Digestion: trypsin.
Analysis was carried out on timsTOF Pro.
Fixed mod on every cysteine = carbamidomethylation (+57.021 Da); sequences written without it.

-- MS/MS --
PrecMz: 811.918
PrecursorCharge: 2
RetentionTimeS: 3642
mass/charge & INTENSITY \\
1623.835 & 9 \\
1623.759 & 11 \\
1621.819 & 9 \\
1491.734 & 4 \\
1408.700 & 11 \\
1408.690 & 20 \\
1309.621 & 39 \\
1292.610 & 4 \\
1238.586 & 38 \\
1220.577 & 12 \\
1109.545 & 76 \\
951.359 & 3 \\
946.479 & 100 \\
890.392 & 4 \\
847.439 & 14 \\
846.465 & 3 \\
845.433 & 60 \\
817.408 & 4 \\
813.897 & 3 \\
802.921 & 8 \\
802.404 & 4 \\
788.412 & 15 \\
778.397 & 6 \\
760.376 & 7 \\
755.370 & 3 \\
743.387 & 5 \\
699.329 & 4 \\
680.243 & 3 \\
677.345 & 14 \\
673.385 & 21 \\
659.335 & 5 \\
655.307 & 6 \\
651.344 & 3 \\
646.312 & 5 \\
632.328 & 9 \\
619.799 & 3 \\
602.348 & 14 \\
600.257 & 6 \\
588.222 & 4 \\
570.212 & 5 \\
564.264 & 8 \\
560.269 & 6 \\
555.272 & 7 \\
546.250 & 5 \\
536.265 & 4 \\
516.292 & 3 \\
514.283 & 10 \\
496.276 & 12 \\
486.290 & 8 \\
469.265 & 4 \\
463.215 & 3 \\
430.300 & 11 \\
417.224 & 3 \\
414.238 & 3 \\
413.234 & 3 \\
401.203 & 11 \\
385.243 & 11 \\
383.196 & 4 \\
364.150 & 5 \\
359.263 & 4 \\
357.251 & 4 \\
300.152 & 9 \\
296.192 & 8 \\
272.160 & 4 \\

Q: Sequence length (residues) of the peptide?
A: Length: 16 residues.

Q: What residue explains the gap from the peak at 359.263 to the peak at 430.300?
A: The gap comes to 71.037. The residue that fits is alanine (A), residue mass 71.037.

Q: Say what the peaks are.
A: y_3 at 359.263 | y_4 at 430.300 | y_6 at 602.348 | y_7 at 673.385 | y_8 at 788.412 | y_9 at 845.433 | y_10 at 946.479 | y_11 at 1109.545 | y_11++ at 555.272 | y_12 at 1238.586 | y_12++ at 619.799 | y_13 at 1309.621 | y_13++ at 655.307 | y_14 at 1408.700 | y_15++ at 755.370 | b_4 at 385.243 | b_5 at 514.283 | b_6 at 677.345 | b_7 at 778.397 | y_12-H2O at 1220.577 | y_13-NH3 at 1292.610 | y_13-H2O++ at 646.312 | y_15-H2O at 1491.734 | b_3-H2O at 296.192 | b_5-H2O at 496.276 | b_6-H2O at 659.335 | b_7-H2O at 760.376 | b_8-H2O at 817.408 | a_4 at 357.251 | a_5 at 486.290 | int TVA at 272.160 | int VAE at 300.152 | int AEY at 364.150 | int TVAE at 401.203 | int VAEY at 463.215

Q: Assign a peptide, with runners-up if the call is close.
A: LTVAEYTGDAGDALVK
Confidence in the match: high, 99%
Competing matches: none

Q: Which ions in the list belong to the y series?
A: y3, y4, y6, y7, y8, y9, y10, y11, y12, y13, y14 and y15.

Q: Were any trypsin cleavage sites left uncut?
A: Zero.

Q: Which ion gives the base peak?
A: The signal at m/z 946.479 is annotated y_10: the last 10 residues (TGDAGDALVK), charge 1+.

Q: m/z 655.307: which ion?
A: m/z 655.307 is labelled y_13++, which refers to the last 13 residues (AEYTGDAGDALVK), charge 2+.